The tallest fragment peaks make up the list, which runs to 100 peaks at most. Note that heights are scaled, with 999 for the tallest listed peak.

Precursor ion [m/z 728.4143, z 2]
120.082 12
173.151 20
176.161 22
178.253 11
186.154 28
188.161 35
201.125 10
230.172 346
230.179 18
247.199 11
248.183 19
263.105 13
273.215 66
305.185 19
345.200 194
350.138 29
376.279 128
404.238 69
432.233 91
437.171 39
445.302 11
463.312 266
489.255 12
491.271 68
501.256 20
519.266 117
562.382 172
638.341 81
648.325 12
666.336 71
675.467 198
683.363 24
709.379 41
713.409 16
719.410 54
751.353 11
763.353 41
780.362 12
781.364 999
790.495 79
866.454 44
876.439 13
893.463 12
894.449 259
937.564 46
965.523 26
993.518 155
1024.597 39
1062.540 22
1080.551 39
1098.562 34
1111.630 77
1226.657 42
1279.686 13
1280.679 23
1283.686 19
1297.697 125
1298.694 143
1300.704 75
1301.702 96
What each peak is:
mz,ion
376.279,y1+ +K[TMT6plex]
463.312,y2+ +S
562.382,y3+ +V
675.467,y4+ +I
790.495,y5+ +D
937.564,y6+ +F
1024.597,y7+ +S
1111.630,y8+ +S
345.200,b1+ +[TMT6plex]-D
432.233,b2+ +S
519.266,b3+ +S
666.336,b4+ +F
781.364,b5+ +D
894.449,b6+ +I
993.518,b7+ +V
1080.551,b8+ +S
445.302,y2-H2O+
501.256,b3-H2O+
648.325,b4-H2O+
763.353,b5-H2O+
876.439,b6-H2O+
1062.540,b8-H2O+
404.238,a2+
491.271,a3+
638.341,a4+
866.454,a6+
965.523,a7+
719.410,p-H2O++
263.105,internal FD
350.138,internal SFD
437.171,internal SSFD
120.082,imm F
230.172,intact tag
Proposed peptides:
- [TMT6plex]-DSSFDIVSK[TMT6plex] [0.99]
Modifications: a TMT 6/10/11-plex tag on the N-terminus and a TMT 6/10/11-plex tag on K9
Elemental formula: C59[13C]8H108N12[15N]2O21
Calculated monoisotopic mass: 1454.8023 Da
Protein's organism: Desulfitobacterium hafniense
Stretches of unproven order: none

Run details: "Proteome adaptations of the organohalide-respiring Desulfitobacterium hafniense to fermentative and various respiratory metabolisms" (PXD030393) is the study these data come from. The sample under study is from Desulfitobacterium hafniense DCB-2. Conditions of this sample: strain: DCB-2; material: cells; extract: OFF-Gel peptide fraction; fraction: 01. The enzyme used for digestion was trypsin. Note that the data were acquired on Orbitrap Fusion Lumos with HCD fragmentation.